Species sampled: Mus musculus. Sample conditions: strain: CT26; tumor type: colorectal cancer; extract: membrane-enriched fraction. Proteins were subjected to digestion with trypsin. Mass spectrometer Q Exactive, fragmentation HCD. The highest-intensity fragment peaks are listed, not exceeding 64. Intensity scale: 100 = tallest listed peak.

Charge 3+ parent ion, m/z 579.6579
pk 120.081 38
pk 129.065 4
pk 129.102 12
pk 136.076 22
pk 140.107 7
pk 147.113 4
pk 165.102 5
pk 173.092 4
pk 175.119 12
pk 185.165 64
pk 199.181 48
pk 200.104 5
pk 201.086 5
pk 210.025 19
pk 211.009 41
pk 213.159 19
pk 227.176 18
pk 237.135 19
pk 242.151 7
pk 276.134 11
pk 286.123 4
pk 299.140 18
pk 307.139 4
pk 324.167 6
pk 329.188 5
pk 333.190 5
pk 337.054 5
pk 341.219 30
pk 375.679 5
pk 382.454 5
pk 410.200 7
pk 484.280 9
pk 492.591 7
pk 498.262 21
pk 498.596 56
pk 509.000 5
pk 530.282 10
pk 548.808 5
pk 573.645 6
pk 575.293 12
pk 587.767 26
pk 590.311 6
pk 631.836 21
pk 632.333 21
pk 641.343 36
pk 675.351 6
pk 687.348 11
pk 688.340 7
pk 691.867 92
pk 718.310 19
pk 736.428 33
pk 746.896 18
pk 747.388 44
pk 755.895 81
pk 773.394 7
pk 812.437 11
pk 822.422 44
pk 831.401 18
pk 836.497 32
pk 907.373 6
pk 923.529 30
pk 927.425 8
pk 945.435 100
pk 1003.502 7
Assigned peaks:
| m/z | ion |
|---|---|
| 175.119 | y1 |
| 484.280 | y8++ |
| 548.808 | y9++ |
| 641.343 | y11++ |
| 691.867 | y12++ |
| 755.895 | y13++ |
| 812.437 | y14++ |
| 227.176 | b2 |
| 632.333 | y11-H2O++ |
| 746.896 | y13-H2O++ |
| 747.388 | y13-NH3++ |
| 199.181 | a2 |
| 573.645 | prec-H2O+++ |
Top candidate: LLQTGQEKPRPGAWR
Conf.: 99%
Monoisotopic mass: 1735.9482 Da; Mass error: +2.1 ppm; Explained intensity: 31%; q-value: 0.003; From protein: Large ribosomal subunit protein uL29m (Mrpl47, Q8K2Y7); Species: Mus musculus; Observed mass: 1735.952 Da; Stretches of unproven order: G5-Q6, K8-W14